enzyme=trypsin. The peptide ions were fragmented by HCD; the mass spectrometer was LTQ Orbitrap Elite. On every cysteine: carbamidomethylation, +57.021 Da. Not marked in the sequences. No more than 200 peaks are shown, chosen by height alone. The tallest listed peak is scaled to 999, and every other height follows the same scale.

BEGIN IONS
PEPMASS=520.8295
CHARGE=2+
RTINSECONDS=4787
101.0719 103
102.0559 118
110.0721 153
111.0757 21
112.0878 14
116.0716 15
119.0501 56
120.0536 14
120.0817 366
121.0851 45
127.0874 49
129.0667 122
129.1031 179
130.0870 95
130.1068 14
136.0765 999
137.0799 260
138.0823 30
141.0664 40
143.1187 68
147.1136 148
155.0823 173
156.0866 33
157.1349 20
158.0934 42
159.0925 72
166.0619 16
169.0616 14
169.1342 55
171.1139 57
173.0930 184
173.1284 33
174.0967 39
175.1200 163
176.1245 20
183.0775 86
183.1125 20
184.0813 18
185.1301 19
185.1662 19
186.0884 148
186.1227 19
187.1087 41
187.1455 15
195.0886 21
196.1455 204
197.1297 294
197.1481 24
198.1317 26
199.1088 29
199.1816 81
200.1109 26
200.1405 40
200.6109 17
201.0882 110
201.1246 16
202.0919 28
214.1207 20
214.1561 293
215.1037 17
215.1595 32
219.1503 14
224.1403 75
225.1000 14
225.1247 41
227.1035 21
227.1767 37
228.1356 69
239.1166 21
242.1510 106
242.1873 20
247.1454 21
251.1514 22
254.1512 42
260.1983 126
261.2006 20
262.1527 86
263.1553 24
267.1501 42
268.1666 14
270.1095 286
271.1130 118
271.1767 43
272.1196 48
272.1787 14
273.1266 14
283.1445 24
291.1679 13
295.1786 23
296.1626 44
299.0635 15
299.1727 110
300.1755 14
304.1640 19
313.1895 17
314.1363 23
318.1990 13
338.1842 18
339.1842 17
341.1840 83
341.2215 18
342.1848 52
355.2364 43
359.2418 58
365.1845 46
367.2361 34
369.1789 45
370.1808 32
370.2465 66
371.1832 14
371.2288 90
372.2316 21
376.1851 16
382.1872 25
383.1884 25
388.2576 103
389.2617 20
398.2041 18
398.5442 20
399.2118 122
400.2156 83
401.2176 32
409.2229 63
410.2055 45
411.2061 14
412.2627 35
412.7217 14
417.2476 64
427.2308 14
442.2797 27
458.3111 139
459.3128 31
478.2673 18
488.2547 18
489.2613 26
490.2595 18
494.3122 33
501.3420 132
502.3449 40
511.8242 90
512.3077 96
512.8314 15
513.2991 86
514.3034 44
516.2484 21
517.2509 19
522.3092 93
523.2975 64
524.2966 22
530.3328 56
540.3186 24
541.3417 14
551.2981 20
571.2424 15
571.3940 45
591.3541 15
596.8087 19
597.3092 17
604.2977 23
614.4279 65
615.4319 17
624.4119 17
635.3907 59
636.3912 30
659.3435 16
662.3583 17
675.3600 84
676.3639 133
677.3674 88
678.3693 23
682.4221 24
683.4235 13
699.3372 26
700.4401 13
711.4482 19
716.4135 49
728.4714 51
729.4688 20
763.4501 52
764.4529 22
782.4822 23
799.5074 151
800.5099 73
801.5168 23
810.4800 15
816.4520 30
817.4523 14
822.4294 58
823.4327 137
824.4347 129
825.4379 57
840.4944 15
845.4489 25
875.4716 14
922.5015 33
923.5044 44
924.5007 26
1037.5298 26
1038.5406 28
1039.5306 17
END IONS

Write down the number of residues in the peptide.
Peptide length = 9 residues.

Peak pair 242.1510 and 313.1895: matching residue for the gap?
The step is 71.0385; alanine (A) has residue mass 71.0371 and matches it.

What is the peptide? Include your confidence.
QIANIIQLK (prob. 99%)

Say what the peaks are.
147.1136 is y1 | 260.1983 is y2 | 388.2576 is y3 | 501.3420 is y4 | 614.4279 is y5 | 728.4714 is y6 | 799.5074 is y7 | 242.1510 is b2 | 313.1895 is b3 | 427.2308 is b4 | 540.3186 is b5 | 129.1031 is y1-H2O | 130.0870 is y1-NH3 | 242.1873 is y2-H2O | 370.2465 is y3-H2O | 371.2288 is y3-NH3 | 711.4482 is y6-NH3 | 782.4822 is y7-NH3 | 224.1403 is b2-H2O | 225.1247 is b2-NH3 | 295.1786 is b3-H2O | 296.1626 is b3-NH3 | 409.2229 is b4-H2O | 410.2055 is b4-NH3 | 635.3907 is b6-H2O | 763.4501 is b7-H2O | 101.0719 is a1 | 214.1561 is a2 | 511.8242 is p-H2O^2 | 299.1727 is int(IAN) | 341.2215 is int(NII) | 355.2364 is int(IIQ) | 130.1068 is y1-H2O iso1 | 215.1595 is a2 iso1 | 261.2006 is y2 iso1 | 300.1755 is int(IAN) iso1 | 372.2316 is y3-NH3 iso1 | 389.2617 is y3 iso1 | 411.2061 is b4-NH3 iso1 | 502.3449 is y4 iso1 | 615.4319 is y5 iso1 | 636.3912 is b6-H2O iso1 | 729.4688 is y6 iso1 | 764.4529 is b7-H2O iso1 | 800.5099 is y7 iso1 | 801.5168 is y7 iso2

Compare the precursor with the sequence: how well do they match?
m/z calculated: 520.8268. Resulting error: +5.2 ppm.